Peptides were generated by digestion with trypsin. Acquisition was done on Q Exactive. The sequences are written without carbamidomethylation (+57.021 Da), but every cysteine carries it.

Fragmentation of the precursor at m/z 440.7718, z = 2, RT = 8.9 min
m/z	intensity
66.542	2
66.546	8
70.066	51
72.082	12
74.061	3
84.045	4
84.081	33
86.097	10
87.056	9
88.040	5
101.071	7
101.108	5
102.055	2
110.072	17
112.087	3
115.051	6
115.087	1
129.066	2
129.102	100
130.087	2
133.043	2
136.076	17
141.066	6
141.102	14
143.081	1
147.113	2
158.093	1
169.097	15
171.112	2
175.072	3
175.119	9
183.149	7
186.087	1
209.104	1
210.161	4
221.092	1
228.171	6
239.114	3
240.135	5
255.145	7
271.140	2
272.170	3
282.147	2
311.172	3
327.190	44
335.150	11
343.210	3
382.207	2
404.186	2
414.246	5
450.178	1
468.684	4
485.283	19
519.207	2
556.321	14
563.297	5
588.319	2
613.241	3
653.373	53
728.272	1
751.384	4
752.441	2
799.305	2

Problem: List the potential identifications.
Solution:
1) KVPAAAAPR (0.99)

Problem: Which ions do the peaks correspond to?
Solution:
70.07  P immonium
72.08  V immonium
84.08  K-NH3 immonium
101.11  a1
112.09  R-NH3 immonium
115.09  internal AA-CO
141.10  internal PA-CO
143.08  internal AA
158.09  y1-NH3
169.10  internal PA
175.12  y1
210.16  b2-H2O
228.17  b2
240.14  internal PAA
255.15  y2-NH3
272.17  y2
311.17  internal PAAA
327.19  y7²⁺
343.21  y3
382.21  internal PAAAA
414.25  y4
485.28  y5
556.32  y6
653.37  y7
752.44  y8
Likely co-fragmented peptide: GGAPTHADYDCR, charge 3, m/z 440.52; its peaks: b2 115.05, b3 186.09, y2 335.15, y3 450.18, y4 613.24, y6 799.31